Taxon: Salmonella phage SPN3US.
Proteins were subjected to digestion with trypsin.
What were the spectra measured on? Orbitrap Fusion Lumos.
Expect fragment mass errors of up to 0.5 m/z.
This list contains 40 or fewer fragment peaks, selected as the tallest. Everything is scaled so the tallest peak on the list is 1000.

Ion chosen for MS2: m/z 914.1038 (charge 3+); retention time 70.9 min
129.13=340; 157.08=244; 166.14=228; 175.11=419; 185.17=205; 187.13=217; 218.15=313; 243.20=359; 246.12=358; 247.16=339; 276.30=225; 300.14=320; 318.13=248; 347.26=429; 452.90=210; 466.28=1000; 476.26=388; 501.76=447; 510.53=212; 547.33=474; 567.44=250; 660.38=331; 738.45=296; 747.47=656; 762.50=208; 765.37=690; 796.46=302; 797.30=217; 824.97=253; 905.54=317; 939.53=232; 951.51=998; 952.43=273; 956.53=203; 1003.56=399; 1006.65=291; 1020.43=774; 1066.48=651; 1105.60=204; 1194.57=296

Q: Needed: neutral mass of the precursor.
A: The calculation (m/z − 1.00728) × 3 returns 2739.290 Da.

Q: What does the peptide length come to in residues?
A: Peptide length = 25 residues.

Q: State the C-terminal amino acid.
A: Arginine, symbol R.

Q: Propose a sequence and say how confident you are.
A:
- M(ox)YRPSNPSAIEGLNQDGFSLAEATR, confident

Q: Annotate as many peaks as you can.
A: 175.11 [y1] | 276.30 [y2] | 347.26 [y3] | 476.26 [y4] | 547.33 [y5] | 660.38 [y6] | 747.47 [y7] | 951.51 [y9] | 1066.48 [y10] | 1194.57 [y11] | 765.37 [b6] | 1020.43 [b9] | 567.44 [b10++] | 157.08 [y1-H2O] | 1105.60 [a10] | 952.43 [y9 M+1]

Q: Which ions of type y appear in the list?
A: y1, y2, y3, y4, y5, y6, y7, y9, y10 and y11.

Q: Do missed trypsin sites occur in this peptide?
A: No site was missed.

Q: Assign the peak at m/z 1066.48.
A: Peak at m/z 1066.48, assigned y10: the last 10 residues (DGFSLAEATR), charge 1+.

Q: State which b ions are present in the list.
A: b6, b9 and b10.